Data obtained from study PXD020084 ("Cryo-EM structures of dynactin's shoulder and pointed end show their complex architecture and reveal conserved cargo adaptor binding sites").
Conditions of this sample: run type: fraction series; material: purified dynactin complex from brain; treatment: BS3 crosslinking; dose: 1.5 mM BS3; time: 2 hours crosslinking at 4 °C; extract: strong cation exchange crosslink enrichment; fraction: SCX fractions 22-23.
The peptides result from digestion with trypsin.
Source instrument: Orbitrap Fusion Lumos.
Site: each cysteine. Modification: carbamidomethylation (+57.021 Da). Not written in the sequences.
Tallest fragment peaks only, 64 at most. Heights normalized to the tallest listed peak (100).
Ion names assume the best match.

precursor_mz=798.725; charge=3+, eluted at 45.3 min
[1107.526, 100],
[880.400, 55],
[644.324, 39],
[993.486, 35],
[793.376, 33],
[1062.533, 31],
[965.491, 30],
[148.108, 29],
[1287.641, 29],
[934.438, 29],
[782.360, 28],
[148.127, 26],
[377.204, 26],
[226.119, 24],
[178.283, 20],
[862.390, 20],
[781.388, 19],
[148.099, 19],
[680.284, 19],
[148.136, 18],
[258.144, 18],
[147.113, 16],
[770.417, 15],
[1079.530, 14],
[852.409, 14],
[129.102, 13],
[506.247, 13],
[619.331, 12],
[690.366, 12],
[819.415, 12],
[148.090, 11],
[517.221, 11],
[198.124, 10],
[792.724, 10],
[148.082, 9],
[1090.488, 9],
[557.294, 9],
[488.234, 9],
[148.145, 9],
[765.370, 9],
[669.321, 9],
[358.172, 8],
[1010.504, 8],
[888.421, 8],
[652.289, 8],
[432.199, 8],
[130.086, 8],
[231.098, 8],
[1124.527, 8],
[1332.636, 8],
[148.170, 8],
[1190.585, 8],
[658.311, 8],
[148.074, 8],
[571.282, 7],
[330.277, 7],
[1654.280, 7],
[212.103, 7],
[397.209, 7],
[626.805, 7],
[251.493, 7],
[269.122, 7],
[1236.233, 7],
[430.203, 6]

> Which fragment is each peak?
y1-H2O = 129.102, y1-NH3 = 130.086, y1 = 147.113, int PQ-CO = 198.124, int NP = 212.103, int PQ = 226.119, int ET = 231.098, y2-H2O = 258.144, b2-NH3 = 269.122, y3 = 377.204, y4-H2O = 488.234, y4 = 506.247, b4 = 517.221, y5 = 619.331, y11++ = 644.324, a5 = 652.289, b11-NH3++ = 658.311, int PQKDEA = 669.321, b5 = 680.284, y6 = 690.366, a6 = 765.370, precursor-H2O+++ = 792.724, b6 = 793.376, y7 = 819.415, a7 = 852.409, b7-H2O = 862.390, b7 = 880.400, b15++ = 888.421, y8 = 934.438, a8 = 965.491, b8 = 993.486, y17-H2O++ = 1010.504, y9 = 1062.533, a9 = 1079.530, b9-NH3 = 1090.488, b9 = 1107.526, b19++ = 1124.527, y10 = 1190.585, y11 = 1287.641, b11 = 1332.636

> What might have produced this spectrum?
ERACYLSINPQKDEALETEK
ID confidence: almost certain, 99%

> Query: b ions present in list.
b4, b5, b6, b7, b8, b9, b11, b15 and b19.